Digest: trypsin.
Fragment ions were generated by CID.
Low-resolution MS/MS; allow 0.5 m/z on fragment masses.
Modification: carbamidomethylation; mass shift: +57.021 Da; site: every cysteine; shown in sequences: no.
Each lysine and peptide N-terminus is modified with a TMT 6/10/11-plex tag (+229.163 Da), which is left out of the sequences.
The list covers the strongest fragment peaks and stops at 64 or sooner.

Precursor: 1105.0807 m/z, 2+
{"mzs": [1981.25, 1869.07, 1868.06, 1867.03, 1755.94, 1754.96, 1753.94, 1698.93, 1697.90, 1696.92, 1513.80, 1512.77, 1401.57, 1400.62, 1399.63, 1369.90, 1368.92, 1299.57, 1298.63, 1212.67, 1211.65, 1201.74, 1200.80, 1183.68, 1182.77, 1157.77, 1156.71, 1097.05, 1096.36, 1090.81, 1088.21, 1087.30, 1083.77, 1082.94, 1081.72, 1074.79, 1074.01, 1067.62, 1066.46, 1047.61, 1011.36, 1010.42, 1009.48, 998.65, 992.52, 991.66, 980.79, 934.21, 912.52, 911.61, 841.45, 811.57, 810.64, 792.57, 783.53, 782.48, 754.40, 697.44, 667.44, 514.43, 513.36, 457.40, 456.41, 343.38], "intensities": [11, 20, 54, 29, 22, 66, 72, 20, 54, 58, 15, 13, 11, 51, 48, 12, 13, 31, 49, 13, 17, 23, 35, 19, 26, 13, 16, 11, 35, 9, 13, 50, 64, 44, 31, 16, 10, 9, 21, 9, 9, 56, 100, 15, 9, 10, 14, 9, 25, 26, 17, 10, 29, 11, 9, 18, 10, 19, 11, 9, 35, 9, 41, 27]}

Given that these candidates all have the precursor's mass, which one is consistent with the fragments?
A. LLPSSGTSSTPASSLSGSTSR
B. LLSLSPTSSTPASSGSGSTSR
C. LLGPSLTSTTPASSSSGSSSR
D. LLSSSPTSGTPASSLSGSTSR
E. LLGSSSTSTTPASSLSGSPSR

Candidate C. Matched ions (b and y): 5 for A, 6 for B, 22 for C, 5 for D and 8 for E.

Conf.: near certain
Ions assigned: y11 = 1009.48, y19 = 1753.94, y19 iso1 = 1754.96, y18 = 1696.92, y11 iso1 = 1010.42, y18 iso1 = 1697.90, y15 iso1 = 1400.62, y14 = 1298.63, y15 = 1399.63, b2 = 456.41, b3 = 513.36, b10 = 1200.80, prec-H2O++ = 1096.36, y14 iso1 = 1299.57, b9-H2O = 1081.72, y20 = 1867.03, b6 = 810.64, b1 = 343.38, b10-H2O = 1182.77, b7 = 911.61, y10 = 912.52, b10 iso1 = 1201.74, b10-H2O iso1 = 1183.68, b5 = 697.44, y9 = 841.45, y13 = 1211.65, b8 = 998.65, y16 iso1 = 1513.80, b8-H2O = 980.79, b12 = 1368.92, y13 iso1 = 1212.67, y16 = 1512.77, b12 iso1 = 1369.90, y7 = 667.44, b6-H2O = 792.57, b6 iso1 = 811.57, y8 = 754.40, b2 iso1 = 457.40, y20++ = 934.21, b3 iso1 = 514.43